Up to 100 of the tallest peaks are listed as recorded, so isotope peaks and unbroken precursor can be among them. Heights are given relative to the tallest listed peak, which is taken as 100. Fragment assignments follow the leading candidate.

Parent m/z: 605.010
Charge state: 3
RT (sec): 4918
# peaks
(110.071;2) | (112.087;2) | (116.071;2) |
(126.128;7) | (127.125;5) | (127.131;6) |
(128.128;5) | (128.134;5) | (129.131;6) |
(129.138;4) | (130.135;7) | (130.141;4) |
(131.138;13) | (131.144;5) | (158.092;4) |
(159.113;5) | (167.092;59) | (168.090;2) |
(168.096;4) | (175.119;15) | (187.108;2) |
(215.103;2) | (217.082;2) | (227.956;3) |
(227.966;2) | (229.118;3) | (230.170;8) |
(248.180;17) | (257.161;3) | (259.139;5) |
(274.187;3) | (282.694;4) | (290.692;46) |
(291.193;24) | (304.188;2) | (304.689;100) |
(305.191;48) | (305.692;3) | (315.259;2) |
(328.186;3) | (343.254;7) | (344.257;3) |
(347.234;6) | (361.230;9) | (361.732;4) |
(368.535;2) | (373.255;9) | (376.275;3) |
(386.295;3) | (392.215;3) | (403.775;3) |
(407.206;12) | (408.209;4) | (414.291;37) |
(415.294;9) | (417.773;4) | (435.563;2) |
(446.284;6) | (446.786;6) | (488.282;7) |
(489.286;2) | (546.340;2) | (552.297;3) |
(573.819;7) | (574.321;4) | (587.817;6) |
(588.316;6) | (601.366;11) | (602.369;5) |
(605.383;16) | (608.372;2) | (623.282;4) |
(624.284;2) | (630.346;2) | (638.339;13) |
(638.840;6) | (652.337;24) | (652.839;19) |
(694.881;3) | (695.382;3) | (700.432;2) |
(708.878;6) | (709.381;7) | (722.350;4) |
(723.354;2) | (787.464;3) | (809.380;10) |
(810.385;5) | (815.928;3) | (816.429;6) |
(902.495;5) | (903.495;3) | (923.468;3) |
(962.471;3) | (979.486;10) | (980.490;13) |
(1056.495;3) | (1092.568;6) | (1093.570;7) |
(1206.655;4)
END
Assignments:
immonium H: 110.071
immonium R-NH3: 112.087
tag reporter: 126.128
tag reporter: 127.125
tag reporter: 127.131
tag reporter: 128.128
tag reporter: 128.134
tag reporter: 129.131
tag reporter: 129.138
tag reporter: 130.135
tag reporter: 130.141
tag reporter: 131.138
tag reporter: 131.144
y1-NH3: 158.092
internal SV-CO: 159.113
y1: 175.119
internal SV: 187.108
internal TD: 217.082
tag ion: 230.170
y2-NH3: 259.139
b3 2+: 304.689
b3 2+ M+1: 305.191
b3 2+ M+2: 305.692
a1: 315.259
b1: 343.254
b1 M+1: 344.257
b4 2+: 361.230
b4 2+ M+1: 361.732
a2: 386.295
y3: 407.206
y3 M+1: 408.209
b2: 414.291
b2 M+1: 415.294
b5 2+: 417.773
b6 2+: 446.284
b6 2+ M+1: 446.786
b8 2+: 546.340
b3: 608.372
y5: 623.282
y5 M+1: 624.284
y6: 722.350
y6 M+1: 723.354
y7: 809.380
y7 M+1: 810.385
y9: 979.486
y9 M+1: 980.490
y10: 1092.568
y10 M+1: 1093.570
Peptide call: [+229.1629]-IAH[+57.0215]LLGLSVTDMTR (strong)
PTMs: a TMT 6/10/11-plex tag on the N-terminus and carbamidomethylation on H3 | Chemical formula: C76[13C]4H138N21[15N]O23S | Neutral mass: 1812.008 Da | Residues the ladder does not order: T10-D11, M12-T13

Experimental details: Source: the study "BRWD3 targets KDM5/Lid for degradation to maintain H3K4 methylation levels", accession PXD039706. This sample is of Drosophila melanogaster origin. The study asks how the Cul4-DDB1 substrate receptor BRWD3 controls H3K4 methylation in Drosophila. Anti-HA immunoprecipitates from embryos expressing BRWD3-HA and from Oregon-R control embryos (three biological replicates each) were TMT-labelled, pooled and analysed together to find BRWD3 interactors. The sample: material: embryos; time: 18-24 h after egg laying; extract: anti-HA immunoprecipitation; mixed conditions: BRWD3-HA IP and Oregon-R control IP, 3 replicates each. Proteins were digested with trypsin. Fragmentation was carried out by HCD, with Orbitrap Fusion as the instrument.